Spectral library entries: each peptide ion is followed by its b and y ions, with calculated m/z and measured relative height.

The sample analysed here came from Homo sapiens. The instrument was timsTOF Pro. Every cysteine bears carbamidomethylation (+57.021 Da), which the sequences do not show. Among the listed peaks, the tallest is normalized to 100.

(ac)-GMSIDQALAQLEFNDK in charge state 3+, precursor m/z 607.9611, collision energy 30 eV
(326.6505,29) y5^2
(523.2511,28) y4
(539.2824,14) y9^2
(652.2937,100) y5
(745.3185,13) b7
(765.3777,7) y6
(858.4026,16) b8
(893.4363,23) y7
(929.4397,18) b9
(1170.5824,13) b11

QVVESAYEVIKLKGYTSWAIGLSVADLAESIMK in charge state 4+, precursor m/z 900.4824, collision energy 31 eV
(228.1343,82) b2
(278.1533,66) y2
(582.3025,100) y11^2
(607.3120,29) y5
(678.3491,28) y6
(977.4972,35) y9
(1076.5657,21) y10
(1133.6095,15) b20^2
(1163.5977,29) y11

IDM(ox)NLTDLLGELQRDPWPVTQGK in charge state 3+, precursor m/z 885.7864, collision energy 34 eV
(456.7505,63) y8^2
(514.2640,84) y9^2
(603.2807,58) b5
(629.3617,74) y6
(815.4410,24) y7
(912.4938,60) y8
(920.9591,100) b16^2
(932.4393,30) b8
(976.5154,76) y17^2
(1027.0393,46) y18^2
(1027.5208,33) y9

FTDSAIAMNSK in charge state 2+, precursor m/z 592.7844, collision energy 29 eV
(234.1448,100) y2
(249.1234,92) b2
(348.1877,35) y3
(451.1823,35) b4
(479.2282,46) y4
(522.2195,47) b5
(550.2654,45) y5
(663.3494,42) y6
(734.3865,5) y7
(821.4186,45) y8
(936.4455,29) y9
(1037.4932,75) y10
(1038.4561,51) b10

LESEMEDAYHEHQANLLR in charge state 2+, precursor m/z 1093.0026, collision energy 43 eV
(515.3300,100) y4
(586.3671,63) y5
(851.4846,58) y7
(905.3557,60) b8
(1117.5861,73) y9

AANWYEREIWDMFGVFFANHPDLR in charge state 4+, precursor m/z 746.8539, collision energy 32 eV
(288.2030,79) y2
(485.2487,66) y8^2
(500.2827,71) y4
(558.7829,90) y9^2
(608.3171,91) y10^2
(636.8278,100) y11^2
(710.3621,96) y12^2
(751.3846,72) y6
(822.4217,51) y7
(926.4354,63) y15^2
(1116.5585,75) y9

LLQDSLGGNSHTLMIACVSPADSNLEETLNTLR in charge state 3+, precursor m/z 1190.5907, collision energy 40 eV
(503.2936,64) y4
(717.4254,75) y6
(786.8969,100) y14^2
(846.4680,72) y7
(955.9768,93) b18^2
(1122.5538,31) b11
(1174.0852,40) y21^2
(1184.5673,32) b23^2
(1580.8101,24) b15

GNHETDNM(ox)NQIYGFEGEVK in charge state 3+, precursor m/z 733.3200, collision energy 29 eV
(309.1306,63) b3
(384.6490,70) b7^2
(432.2453,73) y4
(464.7242,62) y8^2
(515.1882,94) b9^2
(539.2208,73) b5
(561.2878,31) y5
(579.2175,93) b10^2
(585.2955,61) y10^2
(635.7595,63) b11^2
(654.2478,47) b6
(708.3563,70) y6
(717.2911,100) b12^2
(765.3777,31) y7
(819.3361,60) b14^2
(915.3261,55) b8
(928.4411,77) y8
(1026.4236,28) b18^2
(1029.3690,34) b9
(1041.5251,32) y9
(1157.4276,6) b10

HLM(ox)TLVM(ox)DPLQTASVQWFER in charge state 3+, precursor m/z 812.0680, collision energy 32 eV
(429.7142,100) b7^2
(451.2299,81) y3
(487.2277,61) b8^2
(535.7541,68) b9^2
(562.2802,37) y9^2
(592.2961,47) b10^2
(612.3174,51) b5
(626.3094,52) y10^2
(637.3093,100) y4
(656.3254,33) b11^2
(706.8492,72) b12^2
(711.3858,38) b6
(731.3779,26) y12^2
(742.3678,59) b13^2
(765.3679,54) y5
(785.8839,27) b14^2
(858.4212,61) b7
(864.4363,43) y6
(911.9432,49) y15^2
(951.4683,68) y7
(973.4482,44) b8
(1022.5054,16) y8
(1092.5269,47) y18^2
(1123.5531,54) y9
(1183.5850,38) b10
(1251.6117,18) y10
(1311.6436,39) b11

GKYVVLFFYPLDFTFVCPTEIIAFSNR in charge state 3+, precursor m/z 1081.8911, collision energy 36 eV
(289.1619,62) y2
(376.1939,100) y3
(448.2554,32) b4
(523.2623,79) y4
(547.3239,41) b5
(574.3090,86) y10^2
(594.2994,45) y5
(777.3927,69) y13^2
(820.4676,8) y7
(919.4818,86) b15^2
(954.5447,73) b8
(969.0161,47) b16^2
(1049.0314,91) b17^2
(1064.0326,64) y18^2
(1117.6080,7) b9
(1145.5643,65) y19^2
(1147.6106,29) y10
(1148.0815,85) b19^2
(1269.1449,57) b21^2
(1406.7097,14) y12

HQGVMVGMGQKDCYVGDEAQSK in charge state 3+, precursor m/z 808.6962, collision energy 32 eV
(266.1248,66) b2
(355.1761,43) b7^2
(362.2034,35) y3
(433.2405,78) y4
(562.2831,78) y5
(677.3101,38) y6
(714.8127,100) b13^2
(734.3315,43) y7
(796.3444,95) b14^2
(833.4000,20) y8
(845.8785,55) b15^2
(858.3718,61) y15^2
(874.3893,63) b16^2
(931.9028,88) b17^2
(996.4241,59) b18^2
(1079.9819,49) y20^2
(1144.0112,58) y21^2

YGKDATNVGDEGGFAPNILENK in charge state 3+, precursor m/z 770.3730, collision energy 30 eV
(261.1557,50) y2
(375.6745,82) b7^2
(390.1983,40) y3
(414.2347,66) y7^2
(425.2087,78) b8^2
(449.7533,76) y8^2
(503.2824,100) y4
(511.2329,69) b10^2
(523.2875,85) y9^2
(535.2511,24) b5
(575.7542,44) b11^2
(580.3090,59) y11^2
(604.2650,63) b12^2
(616.3665,48) y5
(632.7756,71) b13^2
(636.2988,46) b6
(644.8303,54) y12^2
(706.3099,47) b14^2
(730.4094,44) y6
(730.8544,44) y14^2
(741.8284,60) b15^2
(750.3417,48) b7
(827.4622,46) y7
(847.3763,44) b17^2
(849.4101,18) b8
(887.9340,63) y17^2
(898.4993,63) y8
(903.9183,61) b18^2
(906.4316,32) b9
(960.4603,38) b19^2
(1021.4585,23) b10
(1045.5676,47) y9
(1102.5891,59) y10
(1150.5011,74) b11
(1159.6106,77) y11
(1207.5226,26) b12
(1264.5441,28) b13

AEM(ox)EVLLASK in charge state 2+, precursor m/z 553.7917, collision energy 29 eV
(201.0870,18) b2
(418.2660,100) y4
(477.1650,52) b4
(531.3501,49) y5
(576.2334,53) b5
(630.4185,15) y6
(689.3174,34) b6
(759.4611,30) y7
(802.4015,44) b7
(906.4965,57) y8

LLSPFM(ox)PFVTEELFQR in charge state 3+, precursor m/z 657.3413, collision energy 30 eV
(227.1754,67) b2
(282.1686,96) y4^2
(303.1775,98) y2
(450.2459,50) y3
(461.7351,69) y7^2
(558.3286,39) b5
(563.3300,47) y4
(633.3299,90) y10^2
(692.3726,48) y5
(705.3640,45) b6
(821.4152,24) y6
(828.9081,71) y13^2
(872.4242,69) y14^2
(922.4629,100) y7
(949.4852,47) b8
(1021.5313,62) y8
(1048.5536,55) b9
(1412.6879,26) y11